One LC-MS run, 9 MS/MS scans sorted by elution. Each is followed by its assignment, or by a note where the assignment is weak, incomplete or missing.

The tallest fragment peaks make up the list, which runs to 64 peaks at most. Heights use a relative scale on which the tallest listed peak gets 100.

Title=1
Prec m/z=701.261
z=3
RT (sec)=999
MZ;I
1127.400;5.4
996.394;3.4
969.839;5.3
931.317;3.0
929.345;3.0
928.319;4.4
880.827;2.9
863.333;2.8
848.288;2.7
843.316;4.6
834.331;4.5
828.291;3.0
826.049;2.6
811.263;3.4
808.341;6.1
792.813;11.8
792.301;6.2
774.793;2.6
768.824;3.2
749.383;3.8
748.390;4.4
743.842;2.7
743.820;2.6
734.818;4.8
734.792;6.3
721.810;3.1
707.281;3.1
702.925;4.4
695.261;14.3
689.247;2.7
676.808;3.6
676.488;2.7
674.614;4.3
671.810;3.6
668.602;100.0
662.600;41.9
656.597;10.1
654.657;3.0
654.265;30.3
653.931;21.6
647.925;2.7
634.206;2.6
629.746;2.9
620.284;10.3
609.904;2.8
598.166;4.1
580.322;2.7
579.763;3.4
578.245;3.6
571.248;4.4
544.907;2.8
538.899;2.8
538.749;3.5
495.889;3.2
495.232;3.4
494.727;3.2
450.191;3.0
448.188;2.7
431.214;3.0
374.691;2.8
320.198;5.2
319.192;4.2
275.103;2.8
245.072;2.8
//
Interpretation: (pyro)-QYDEDGHTS(ph)EEKEGDATK
Posterior probability: 0.55
Runners-up: (pyro)-QYDEDGHT(ph)SEEKEGDATK 0.40
Measured neutral mass: 2100.761 Da
Matched peaks under the best match:
* 668.602 = precursor-H3PO4+++
* 695.261 = precursor-H2O+++
* 620.284 = y6
* 734.792 = y13++
* 792.301 = y14++
* 1127.400 = b10-H3PO4
* 969.839 = b17-NH3++
* 843.316 = b15-H3PO4++
* 748.390 = y7
* 319.192 = y3
* 811.263 = b7-NH3
* 495.232 = y9-NH3++
* 494.727 = y9-H2O++
* 828.291 = b7
* 929.345 = b8
* 374.691 = y7++
* 275.103 = b2
* 609.904 = y16+++
* 634.206 = b5

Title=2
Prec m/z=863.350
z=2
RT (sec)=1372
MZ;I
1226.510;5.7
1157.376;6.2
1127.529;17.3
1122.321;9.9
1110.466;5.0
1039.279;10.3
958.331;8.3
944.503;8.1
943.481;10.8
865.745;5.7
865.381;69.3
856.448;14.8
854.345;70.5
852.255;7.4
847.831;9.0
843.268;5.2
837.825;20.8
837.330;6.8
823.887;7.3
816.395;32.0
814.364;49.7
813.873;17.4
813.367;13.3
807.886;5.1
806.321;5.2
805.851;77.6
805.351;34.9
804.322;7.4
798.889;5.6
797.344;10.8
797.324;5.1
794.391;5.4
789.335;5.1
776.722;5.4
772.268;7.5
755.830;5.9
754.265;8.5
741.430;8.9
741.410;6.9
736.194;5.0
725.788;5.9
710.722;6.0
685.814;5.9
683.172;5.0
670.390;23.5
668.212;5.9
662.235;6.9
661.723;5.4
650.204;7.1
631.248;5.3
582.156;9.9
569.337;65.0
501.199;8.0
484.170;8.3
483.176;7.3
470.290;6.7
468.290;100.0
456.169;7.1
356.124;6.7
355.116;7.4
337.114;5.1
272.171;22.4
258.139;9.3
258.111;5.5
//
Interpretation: QENEDS(ph)SDATTPVPR
Posterior probability: 0.90
Runners-up: QENEDSS(ph)DATTPVPR 0.05
Modifications: phosphorylation on S6 | Formula: C65H105N20O33P | Calculated monoisotopic mass: 1724.6891 Da | Measured neutral mass: 1724.685 Da | Residues the ladder does not order: Q1-E2, N3-E4, P12-V13, P14-R15
Matched peaks under the best match:
* 468.290 = y4
* 854.345 = precursor-H2O++
* 569.337 = y5
* 814.364 = precursor-H3PO4++
* 670.390 = y6
* 272.171 = y2
* 1127.529 = y11-H3PO4
* 856.448 = y8
* 943.481 = y9
* 1039.279 = b9-NH3
* 741.430 = y7
* 484.170 = b4-NH3
* 958.331 = b9-H3PO4
* 501.199 = b4
* 772.268 = b7-H3PO4
* 852.255 = b7-H2O
* 483.176 = b4-H2O
* 1157.376 = b10
* 725.788 = y13-H2O++
* 685.814 = y13-H3PO4++
* 258.111 = b2
* 1110.466 = y10

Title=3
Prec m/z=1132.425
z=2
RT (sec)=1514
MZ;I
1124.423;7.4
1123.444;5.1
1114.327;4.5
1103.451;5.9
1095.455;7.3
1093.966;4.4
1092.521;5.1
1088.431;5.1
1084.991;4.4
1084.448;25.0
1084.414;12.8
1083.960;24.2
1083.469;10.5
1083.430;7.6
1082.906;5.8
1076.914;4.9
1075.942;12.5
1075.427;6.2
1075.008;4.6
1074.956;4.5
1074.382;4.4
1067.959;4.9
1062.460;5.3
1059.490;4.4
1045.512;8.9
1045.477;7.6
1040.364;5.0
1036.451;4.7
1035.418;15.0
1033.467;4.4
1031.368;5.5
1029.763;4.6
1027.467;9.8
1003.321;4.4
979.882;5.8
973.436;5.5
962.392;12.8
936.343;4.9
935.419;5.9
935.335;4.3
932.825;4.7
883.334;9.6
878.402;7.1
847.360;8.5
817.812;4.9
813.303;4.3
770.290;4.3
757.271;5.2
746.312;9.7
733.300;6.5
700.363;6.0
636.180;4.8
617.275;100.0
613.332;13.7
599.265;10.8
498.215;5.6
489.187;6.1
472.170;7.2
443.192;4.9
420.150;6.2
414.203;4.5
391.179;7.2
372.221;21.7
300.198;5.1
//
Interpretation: AISEDSGC(cam)DS(ph)VTDTEPEDEK
Posterior probability: 0.70
Runners-up: AISEDSGC(cam)DSVT(ph)DTEPEDEK 0.10; AISEDS(ph)GC(cam)DSVTDTEPEDEK 0.05; something unlisted 0.15
Measured neutral mass: 2262.835 Da
Matched peaks under the best match:
* 617.275 = y5
* 962.392 = y8
* 599.265 = y5-H2O
* 746.312 = y6
* 883.334 = y16-H3PO4++
* 847.360 = y7
* 1083.430 = precursor-H3PO4++
* 391.179 = y3
* 498.215 = b5-H2O
* 1031.368 = y18-H2O++
* 1040.364 = y18++
* 936.343 = b9 isotope
* 935.335 = b9

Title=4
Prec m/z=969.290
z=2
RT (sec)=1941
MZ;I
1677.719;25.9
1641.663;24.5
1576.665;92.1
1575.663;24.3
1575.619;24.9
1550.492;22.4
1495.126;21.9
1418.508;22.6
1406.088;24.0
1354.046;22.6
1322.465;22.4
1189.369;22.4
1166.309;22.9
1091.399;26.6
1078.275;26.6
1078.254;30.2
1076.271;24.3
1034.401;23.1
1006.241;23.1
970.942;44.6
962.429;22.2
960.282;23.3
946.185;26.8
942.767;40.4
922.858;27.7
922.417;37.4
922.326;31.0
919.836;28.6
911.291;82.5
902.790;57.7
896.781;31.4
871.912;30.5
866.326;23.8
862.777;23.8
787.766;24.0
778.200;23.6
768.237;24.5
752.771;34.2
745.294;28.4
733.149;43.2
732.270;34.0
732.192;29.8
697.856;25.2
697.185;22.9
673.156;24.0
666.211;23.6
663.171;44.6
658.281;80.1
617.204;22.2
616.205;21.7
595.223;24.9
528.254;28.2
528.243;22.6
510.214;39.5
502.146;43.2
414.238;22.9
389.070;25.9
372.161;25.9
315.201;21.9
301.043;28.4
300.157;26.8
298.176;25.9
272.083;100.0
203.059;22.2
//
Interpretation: SPLNDMSDDDDDDDSS(ph)D
Posterior probability: 0.80
Runners-up: SPLNDMSDDDDDDDS(ph)SD 0.10
Measured neutral mass: 1936.565 Da
Matched peaks under the best match:
* 658.281 = b6
* 733.149 = y6
* 510.214 = b5-NH3
* 1078.254 = y9
* 301.043 = y2
* 298.176 = b3
* 960.282 = precursor-H2O++
* 1550.492 = b14

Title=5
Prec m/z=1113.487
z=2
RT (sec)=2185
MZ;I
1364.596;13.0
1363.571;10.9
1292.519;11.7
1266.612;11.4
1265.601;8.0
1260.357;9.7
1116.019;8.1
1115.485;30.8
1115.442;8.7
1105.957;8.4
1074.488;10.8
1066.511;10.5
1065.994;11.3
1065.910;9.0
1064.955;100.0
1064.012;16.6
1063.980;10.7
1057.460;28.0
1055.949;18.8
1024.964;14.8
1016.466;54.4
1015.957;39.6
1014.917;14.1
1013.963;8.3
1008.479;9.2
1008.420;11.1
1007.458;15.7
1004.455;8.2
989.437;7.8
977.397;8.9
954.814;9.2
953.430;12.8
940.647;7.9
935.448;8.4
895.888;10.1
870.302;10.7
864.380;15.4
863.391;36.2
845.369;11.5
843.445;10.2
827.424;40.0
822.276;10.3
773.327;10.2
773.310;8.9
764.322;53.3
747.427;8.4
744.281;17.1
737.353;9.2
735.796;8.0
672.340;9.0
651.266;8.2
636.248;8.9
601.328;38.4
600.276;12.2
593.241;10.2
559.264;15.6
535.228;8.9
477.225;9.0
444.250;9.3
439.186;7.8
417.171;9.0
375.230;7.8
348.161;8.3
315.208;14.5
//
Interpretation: NSSQSLM(ox)VPQSGS(ph)PEPESIR
Posterior probability: 0.85
Runners-up: NSSQSLM(ox)VPQS(ph)GSPEPESIR 0.05
Modifications: oxidation on M7 and phosphorylation on S13 | Formula: C87H145N26O38PS | Calculated monoisotopic mass: 2224.9671 Da | Measured neutral mass: 2224.959 Da | Residues the ladder does not order: N1-Q4, S5-M7, P9-S13, P14-E15, P16-E17, S18-R20
Matched peaks under the best match:
* 764.322 = b7
* 827.424 = y7
* 601.328 = y5
* 863.391 = b8
* 1266.612 = y12-H3PO4 isotope
* 417.171 = b4
* 977.397 = y8-NH3
* 1265.601 = y12-H3PO4
* 375.230 = y3

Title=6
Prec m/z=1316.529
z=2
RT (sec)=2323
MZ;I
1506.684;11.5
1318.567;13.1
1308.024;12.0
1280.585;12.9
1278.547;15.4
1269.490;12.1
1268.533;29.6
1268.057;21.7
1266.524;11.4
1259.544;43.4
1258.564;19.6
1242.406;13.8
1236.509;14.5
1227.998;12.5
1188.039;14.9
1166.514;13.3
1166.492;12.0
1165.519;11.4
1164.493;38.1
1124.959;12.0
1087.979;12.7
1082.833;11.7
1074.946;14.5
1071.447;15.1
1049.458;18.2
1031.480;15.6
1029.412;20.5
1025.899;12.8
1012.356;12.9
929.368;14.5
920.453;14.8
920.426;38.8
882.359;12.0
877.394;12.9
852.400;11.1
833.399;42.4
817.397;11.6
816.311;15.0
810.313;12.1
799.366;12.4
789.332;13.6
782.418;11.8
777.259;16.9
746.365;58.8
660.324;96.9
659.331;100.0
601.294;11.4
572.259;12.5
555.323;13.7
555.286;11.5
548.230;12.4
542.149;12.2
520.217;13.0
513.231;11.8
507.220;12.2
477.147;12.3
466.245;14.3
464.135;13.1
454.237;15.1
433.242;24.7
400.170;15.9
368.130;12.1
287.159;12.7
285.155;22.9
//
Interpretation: GLNTSQES(ph)DDDILDESSSPEGTQK
Posterior probability: 0.90
Modifications: phosphorylation on S8 | Formula: C101H163N28O52P | Calculated monoisotopic mass: 2631.0709 Da | Measured neutral mass: 2631.043 Da | Residues the ladder does not order: G1-N3, T4-Q6, E7-D9, P19-E20, G21-K24
Matched peaks:
* 659.331 = y6
* 746.365 = y7
* 833.399 = y8
* 920.426 = y9
* 1164.493 = y11
* 433.242 = y4
* 285.155 = b3
* 1029.412 = b10-H3PO4
* 1049.458 = y10
* 1074.946 = y20-H3PO4++
* 1242.406 = b11
* 1012.356 = b9
* 1308.024 = precursor-NH3++
* 513.231 = int. PEGTQ
* 601.294 = b6

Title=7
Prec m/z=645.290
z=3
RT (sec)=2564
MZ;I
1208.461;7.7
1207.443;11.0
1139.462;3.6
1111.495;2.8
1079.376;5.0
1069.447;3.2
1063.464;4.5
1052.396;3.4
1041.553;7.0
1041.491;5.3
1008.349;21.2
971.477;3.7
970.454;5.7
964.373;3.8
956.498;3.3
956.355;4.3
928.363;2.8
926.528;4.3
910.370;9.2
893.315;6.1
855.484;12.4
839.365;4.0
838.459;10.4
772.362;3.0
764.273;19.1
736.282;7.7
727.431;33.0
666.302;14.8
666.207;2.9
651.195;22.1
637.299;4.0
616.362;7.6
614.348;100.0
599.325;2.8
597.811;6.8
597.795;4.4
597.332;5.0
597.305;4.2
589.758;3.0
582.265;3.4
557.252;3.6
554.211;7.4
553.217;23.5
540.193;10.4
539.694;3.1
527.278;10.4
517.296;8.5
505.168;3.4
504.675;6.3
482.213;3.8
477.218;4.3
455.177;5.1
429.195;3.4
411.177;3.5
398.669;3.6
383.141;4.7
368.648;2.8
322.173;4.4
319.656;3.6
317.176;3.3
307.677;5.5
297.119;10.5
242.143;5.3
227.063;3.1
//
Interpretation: HS(ph)QSMIEDAQLPLEQK
Posterior probability: 0.60
Runners-up: HSQS(ph)MIEDAQLPLEQK 0.40
Measured neutral mass: 1932.848 Da
Matched peaks under the best match:
* 614.348 = y5
* 727.431 = y6
* 553.217 = b5-H3PO4
* 651.195 = b5
* 1008.349 = b8
* 764.273 = b6
* 666.302 = b6-H3PO4
* 855.484 = y7
* 1207.443 = b10
* 540.193 = b9++
* 838.459 = y7-NH3
* 910.370 = b8-H3PO4
* 517.296 = y4
* 736.282 = a6
* 1041.553 = y9
* 504.675 = b8++
* 893.315 = b7
* 307.677 = y5++
* 597.332 = y5-NH3
* 1079.376 = b9
* 926.528 = y8
* 429.195 = int. IEDA

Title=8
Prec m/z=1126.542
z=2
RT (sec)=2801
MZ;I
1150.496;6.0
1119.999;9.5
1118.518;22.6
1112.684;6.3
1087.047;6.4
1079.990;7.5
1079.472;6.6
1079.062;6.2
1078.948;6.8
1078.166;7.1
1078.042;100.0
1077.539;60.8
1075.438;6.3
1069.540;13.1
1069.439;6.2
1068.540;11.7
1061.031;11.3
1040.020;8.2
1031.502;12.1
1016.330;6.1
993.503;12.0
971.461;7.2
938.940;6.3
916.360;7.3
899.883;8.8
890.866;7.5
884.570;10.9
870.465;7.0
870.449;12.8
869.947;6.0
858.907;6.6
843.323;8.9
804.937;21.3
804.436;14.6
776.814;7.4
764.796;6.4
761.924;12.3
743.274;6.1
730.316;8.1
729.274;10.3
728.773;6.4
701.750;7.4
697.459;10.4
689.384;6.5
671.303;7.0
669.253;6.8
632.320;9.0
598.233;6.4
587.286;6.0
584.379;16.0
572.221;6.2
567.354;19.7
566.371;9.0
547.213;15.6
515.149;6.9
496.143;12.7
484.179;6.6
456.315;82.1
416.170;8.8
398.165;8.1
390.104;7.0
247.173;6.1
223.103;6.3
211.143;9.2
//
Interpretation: S(ph)TSSAMSGSHQDLSVIQPIVK
Posterior probability: 0.70
Runners-up: STS(ph)SAMSGSHQDLSVIQPIVK 0.10; ST(ph)SSAMSGSHQDLSVIQPIVK 0.05; something unlisted 0.15
Measured neutral mass: 2251.069 Da
Matched peaks under the best match:
* 1078.042 = precursor-H3PO4++ isotope
* 456.315 = y4
* 1077.539 = precursor-H3PO4++
* 804.937 = y15++ isotope
* 567.354 = y5-NH3
* 584.379 = y5
* 547.213 = b6-H3PO4
* 804.436 = y15++
* 496.143 = b5-H2O
* 697.459 = y6
* 729.274 = b14++ isotope
* 416.170 = b5-H3PO4
* 728.773 = b14++
* 869.947 = y16++

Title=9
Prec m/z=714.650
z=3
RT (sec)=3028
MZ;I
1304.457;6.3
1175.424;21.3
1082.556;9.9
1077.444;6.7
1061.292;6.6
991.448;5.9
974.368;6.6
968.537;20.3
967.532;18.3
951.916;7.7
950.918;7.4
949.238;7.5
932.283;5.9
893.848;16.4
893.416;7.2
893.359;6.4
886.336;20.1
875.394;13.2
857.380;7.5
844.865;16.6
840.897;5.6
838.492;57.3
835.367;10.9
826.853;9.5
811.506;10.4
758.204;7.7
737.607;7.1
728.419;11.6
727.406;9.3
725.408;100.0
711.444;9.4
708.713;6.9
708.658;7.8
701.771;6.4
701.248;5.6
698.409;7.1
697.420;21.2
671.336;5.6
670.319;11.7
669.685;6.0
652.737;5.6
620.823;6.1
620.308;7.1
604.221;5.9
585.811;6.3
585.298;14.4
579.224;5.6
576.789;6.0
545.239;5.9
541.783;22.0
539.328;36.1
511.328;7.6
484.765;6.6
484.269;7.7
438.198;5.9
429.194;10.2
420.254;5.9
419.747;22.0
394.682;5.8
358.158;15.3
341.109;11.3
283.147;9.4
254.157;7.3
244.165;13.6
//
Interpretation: RPTLAWLEDSSSC(cam)S(ph)DIPK
Posterior probability: 0.65
Runners-up: RPTLAWLEDSSS(ph)C(cam)SDIPK 0.35
Measured neutral mass: 2140.928 Da
Matched peaks under the best match:
* 725.408 = b6
* 838.492 = b7
* 539.328 = b5
* 419.747 = b7++
* 541.783 = b9++
* 1175.424 = y10
* 968.537 = b8 isotope
* 886.336 = y7
* 967.532 = b8
* 358.158 = int. LED
* 585.298 = b10++
* 244.165 = y2
* 875.394 = y8-H3PO4
* 1082.556 = b9
* 708.658 = precursor-H2O+++
* 484.269 = b8++
* 254.157 = b2
* 620.308 = b11-NH3++
* 1077.444 = y10-H3PO4
* 893.359 = b15++
* 1304.457 = y11
* 576.789 = b10-NH3++
* 438.198 = y8-H3PO4++
* 394.682 = y7-H3PO4++
* 652.737 = y11++

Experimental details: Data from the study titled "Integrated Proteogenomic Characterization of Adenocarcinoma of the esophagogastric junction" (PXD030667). Sample from Homo sapiens. Proteolysis was carried out with trypsin. Instrument of acquisition: autoflex.